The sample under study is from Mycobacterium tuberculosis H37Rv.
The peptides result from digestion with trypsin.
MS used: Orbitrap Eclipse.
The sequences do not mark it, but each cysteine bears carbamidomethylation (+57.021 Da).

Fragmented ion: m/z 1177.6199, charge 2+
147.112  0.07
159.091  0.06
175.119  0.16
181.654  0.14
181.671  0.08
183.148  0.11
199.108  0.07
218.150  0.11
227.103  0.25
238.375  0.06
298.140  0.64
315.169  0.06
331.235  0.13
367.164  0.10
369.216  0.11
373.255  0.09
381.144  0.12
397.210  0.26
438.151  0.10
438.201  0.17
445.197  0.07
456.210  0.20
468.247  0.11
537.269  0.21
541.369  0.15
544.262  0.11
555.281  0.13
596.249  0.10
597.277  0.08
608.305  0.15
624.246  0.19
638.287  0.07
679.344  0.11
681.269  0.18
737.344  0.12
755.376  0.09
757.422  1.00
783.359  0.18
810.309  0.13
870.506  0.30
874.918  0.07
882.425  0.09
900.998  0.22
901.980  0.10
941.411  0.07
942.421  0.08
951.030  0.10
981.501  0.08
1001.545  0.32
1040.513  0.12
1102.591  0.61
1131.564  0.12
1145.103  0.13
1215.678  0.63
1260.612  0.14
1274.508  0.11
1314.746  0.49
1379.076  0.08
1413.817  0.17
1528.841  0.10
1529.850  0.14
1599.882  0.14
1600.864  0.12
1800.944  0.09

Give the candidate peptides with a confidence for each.
SAPEAVAEADVVITMLPTGEVVR (0.99)

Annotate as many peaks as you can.
y7 (757.422), int. APE (298.140), y11 (1215.678), y10 (1102.591), y12 (1314.746), y9 (1001.545), y8 (870.506), int. PEAV (397.210), int. PE (227.103), b6-H2O (537.269), b5 (456.210), y13 (1413.817), b5-H2O (438.201), y1 (175.119), b7-H2O (608.305), y15 (1599.882), y14 iso1 (1529.850), b6 (555.281), b8-H2O (737.344), int. PEAVA (468.247), int. LPTG (369.216), y14 (1528.841), b4-H2O (367.164), y3 (373.255), int. PT (199.108)